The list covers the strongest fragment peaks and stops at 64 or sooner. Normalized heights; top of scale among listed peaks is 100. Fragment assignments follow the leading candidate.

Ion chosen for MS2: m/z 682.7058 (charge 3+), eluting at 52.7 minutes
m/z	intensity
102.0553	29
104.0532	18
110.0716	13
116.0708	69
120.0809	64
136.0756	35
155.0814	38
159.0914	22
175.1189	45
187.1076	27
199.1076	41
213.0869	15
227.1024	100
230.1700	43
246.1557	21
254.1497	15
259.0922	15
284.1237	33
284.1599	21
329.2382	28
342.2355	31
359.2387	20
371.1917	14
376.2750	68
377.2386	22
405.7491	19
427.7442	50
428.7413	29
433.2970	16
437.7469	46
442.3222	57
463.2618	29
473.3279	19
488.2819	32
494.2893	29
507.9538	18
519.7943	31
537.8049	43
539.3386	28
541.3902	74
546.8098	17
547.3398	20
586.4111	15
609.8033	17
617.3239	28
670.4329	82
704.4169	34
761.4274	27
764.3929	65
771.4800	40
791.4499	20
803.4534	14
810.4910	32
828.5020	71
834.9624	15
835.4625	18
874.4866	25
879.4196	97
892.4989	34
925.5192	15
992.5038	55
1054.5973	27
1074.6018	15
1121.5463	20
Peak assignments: y(1) = 175.12 | y(2) = 246.16 | y(3) = 359.24 | y(4) = 488.28 | y(5) = 617.32 | y(6) = 764.39 | y(7) = 879.42 | y(8) = 992.50 | y(9) = 1121.55 | y(10)++ = 609.80 | b(1) = 329.24 | b(2) = 442.32 | b(3) = 541.39 | b(4) = 670.43 | b(5) = 771.48 | b(6) = 828.50 | b(8) = 1054.60 | b(6)-H2O = 810.49 | internal-GP = 155.08 | internal-PE-CO = 199.11 | internal-PE = 227.10 | internal-EE = 259.09 | internal-GPE = 284.12 | imm(E) = 102.06 | imm(F) = 120.08 | cleaved tag = 230.17
Possible identities:
1) [TMT6plex]-VLVETGPEIDFEELAR | 99%
PTMs: a TMT 6/10/11-plex tag on the N-terminus
Molecular formula: C89[13C]4H149N20[15N]O30
Mass error: +3.5 ppm
Matched intensity: 54%
Neutral mass: 2045.096 Da
Residues the ladder does not order: none

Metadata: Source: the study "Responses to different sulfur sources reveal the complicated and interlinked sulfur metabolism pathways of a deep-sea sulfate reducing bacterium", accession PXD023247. Biological source: Oceanidesulfovibrio marinus. Sample details: run type: fraction series; strain: CS1; material: cells. Digestion was done with trypsin. MS2 spectra: HCD, acquired on Q Exactive Plus.